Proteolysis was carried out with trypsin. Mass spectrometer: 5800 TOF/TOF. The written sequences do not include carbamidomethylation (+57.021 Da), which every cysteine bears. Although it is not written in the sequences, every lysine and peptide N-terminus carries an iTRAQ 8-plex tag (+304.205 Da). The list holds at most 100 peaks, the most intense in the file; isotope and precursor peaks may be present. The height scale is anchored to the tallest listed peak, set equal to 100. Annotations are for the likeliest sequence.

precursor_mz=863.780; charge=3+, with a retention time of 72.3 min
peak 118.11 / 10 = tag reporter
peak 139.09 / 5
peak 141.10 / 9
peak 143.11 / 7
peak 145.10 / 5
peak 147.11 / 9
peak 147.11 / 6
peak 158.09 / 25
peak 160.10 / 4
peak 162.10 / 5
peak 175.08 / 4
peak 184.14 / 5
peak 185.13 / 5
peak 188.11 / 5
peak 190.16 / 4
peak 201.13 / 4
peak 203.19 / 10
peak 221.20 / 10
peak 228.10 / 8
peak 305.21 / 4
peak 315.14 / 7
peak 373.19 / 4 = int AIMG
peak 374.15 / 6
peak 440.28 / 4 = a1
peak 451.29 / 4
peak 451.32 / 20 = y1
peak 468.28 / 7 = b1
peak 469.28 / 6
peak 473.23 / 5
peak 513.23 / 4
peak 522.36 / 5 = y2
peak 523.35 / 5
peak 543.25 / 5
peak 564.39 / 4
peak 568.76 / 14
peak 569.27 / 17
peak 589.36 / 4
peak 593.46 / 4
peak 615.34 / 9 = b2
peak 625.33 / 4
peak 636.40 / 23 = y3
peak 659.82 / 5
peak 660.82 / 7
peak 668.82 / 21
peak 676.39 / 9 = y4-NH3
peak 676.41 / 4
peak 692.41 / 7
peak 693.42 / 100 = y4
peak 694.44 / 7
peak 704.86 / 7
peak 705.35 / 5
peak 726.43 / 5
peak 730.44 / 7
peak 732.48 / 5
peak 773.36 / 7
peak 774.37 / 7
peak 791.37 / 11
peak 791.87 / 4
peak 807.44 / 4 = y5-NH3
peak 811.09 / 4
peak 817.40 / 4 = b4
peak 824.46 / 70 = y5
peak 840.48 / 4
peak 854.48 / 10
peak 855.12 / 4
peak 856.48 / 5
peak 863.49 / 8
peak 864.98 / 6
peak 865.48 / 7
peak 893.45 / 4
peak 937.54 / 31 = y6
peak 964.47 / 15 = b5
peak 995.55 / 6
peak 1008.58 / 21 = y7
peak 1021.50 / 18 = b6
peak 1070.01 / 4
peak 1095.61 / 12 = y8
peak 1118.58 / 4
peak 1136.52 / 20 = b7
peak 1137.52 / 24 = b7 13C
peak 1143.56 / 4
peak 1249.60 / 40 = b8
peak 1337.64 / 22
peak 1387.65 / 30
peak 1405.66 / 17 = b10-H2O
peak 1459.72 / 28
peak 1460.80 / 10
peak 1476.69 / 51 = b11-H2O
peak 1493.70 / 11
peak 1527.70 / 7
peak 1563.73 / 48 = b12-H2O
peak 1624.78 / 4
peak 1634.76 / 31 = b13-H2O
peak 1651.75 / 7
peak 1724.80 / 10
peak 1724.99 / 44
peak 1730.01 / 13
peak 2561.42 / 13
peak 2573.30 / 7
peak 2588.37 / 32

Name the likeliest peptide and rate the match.
YFDSFGDLSSASAIMGNAK - firm, 99%

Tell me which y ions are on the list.
y1, y2, y3, y4, y5, y6, y7 and y8.

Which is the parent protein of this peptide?
Hemoglobin subunit beta-1 (Hbb-b1, P02088), residues 42 to 60 (not unique: other genes encoding it, 3).

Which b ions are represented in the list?
b1, b2, b4, b5, b6, b7 and b8.

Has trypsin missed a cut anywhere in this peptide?
None.